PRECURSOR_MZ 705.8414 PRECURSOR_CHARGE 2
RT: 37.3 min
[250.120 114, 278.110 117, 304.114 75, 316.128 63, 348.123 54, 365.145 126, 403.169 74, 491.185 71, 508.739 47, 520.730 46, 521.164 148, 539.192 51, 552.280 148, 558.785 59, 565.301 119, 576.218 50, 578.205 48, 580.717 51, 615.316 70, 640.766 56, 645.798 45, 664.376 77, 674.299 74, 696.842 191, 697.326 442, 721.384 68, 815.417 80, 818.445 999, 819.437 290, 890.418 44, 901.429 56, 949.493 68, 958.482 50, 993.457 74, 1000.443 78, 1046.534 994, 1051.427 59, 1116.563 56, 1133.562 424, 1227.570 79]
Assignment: NYSPMPGVFVN[+0.9840]GK 90%
Mods: deamidation on N11 | Calculated mass: 1409.6649 Da | Error: +2.3 ppm | Backbone bonds with an ion: 8 of 12 | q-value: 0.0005 | Observed mass: 1409.668 Da
Annotated peaks:
y5	565.301
y6	664.376
y7	721.384
y8	818.445
y9	949.493
y10	1046.534
y11	1133.562
b2	278.110
b3	365.145
b9	993.457
b3-NH3	348.123
b5-NH3	576.218
a2	250.120
precursor-H2O^2	696.842
precursor-NH3^2	697.326
int PGVFVN[+0.9840]	615.316

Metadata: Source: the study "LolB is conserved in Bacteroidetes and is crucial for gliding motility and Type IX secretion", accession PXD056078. Sample from Flavobacterium johnsoniae. Membranes pelleted by ultracentrifugation, inner membrane solubilized with N-lauroylsarcosine; FASP trypsin digestion; nanoElute2 60 min gradient, C18 25 cm column; timsTOF Pro PASEF; PEAKS label-free quantification. The proteins had been digested by trypsin. Data were collected on timsTOF Pro.